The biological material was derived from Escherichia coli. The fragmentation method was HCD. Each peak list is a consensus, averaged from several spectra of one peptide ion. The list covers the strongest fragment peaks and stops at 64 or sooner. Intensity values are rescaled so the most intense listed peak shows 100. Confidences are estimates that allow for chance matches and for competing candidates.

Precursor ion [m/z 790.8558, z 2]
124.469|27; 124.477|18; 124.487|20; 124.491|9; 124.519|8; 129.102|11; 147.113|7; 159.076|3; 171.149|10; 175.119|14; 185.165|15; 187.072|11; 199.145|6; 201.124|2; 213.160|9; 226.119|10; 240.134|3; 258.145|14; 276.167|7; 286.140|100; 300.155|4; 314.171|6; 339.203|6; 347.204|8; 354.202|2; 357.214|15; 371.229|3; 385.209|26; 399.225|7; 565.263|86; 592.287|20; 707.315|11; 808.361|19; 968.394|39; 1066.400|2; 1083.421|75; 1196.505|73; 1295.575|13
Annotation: y1 +R = 175.119, y2 +T = 276.167, y3 +A = 347.204, y5 +NM = 592.287, y6 +D = 707.315, y7 +T = 808.361, y8 +C[Carbamidomethyl] = 968.394, y9 +D = 1083.421, y10 +L = 1196.505, y11 +V = 1295.575, b2 +AD = 187.072, b3 +V = 286.140, b4 +V = 385.209, y9-NH3 = 1066.400, a2 = 159.076, a3 = 258.145, a4 = 357.214, int. VV-CO = 171.149, int. VL-CO = 185.165, int. VV = 199.145, int. VL = 213.160, int. DVV = 314.171
Ranked matches:
- ADVVLDC[Carbamidomethyl]TDNMATR 0.99
Modified residues: carbamidomethylation on C7
Calculated monoisotopic mass: 1579.6970 Da
Intensity explained: 69%
Cleavages seen: 11 of 13
Protein match: Sulfur carrier protein ThiS adenylyltransferase (thiF, P30138)
Residues: 119-132